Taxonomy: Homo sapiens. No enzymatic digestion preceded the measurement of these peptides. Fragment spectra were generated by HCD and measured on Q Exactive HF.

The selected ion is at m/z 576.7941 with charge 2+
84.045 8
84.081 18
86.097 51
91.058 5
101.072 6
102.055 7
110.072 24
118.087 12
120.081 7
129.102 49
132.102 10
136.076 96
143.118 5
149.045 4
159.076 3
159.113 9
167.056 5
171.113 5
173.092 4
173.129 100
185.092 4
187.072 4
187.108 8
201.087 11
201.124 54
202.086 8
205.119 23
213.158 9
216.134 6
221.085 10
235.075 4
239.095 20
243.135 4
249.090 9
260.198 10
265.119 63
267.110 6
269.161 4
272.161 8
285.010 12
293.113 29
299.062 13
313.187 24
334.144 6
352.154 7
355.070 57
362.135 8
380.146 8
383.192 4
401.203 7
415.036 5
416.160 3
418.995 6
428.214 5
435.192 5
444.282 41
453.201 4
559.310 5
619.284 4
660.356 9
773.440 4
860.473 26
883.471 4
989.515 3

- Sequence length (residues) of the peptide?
  Residue count: 10.

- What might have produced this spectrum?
  YESLTDPSKL [0.99]

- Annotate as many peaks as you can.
  84.05 is E-H2O immonium, 84.08 is K-NH3 immonium, 86.10 is L/I immonium, 102.06 is E immonium, 132.10 is y1, 136.08 is Y immonium, 260.20 is y2, 265.12 is a2, 293.11 is b2, 313.19 is internal-PSK, 352.15 is a3, 362.14 is b3-H2O, 380.15 is b3, 428.21 is internal-DPSK, 444.28 is y4, 559.31 is y5, 660.36 is y6, 773.44 is y7, 860.47 is y8, 989.52 is y9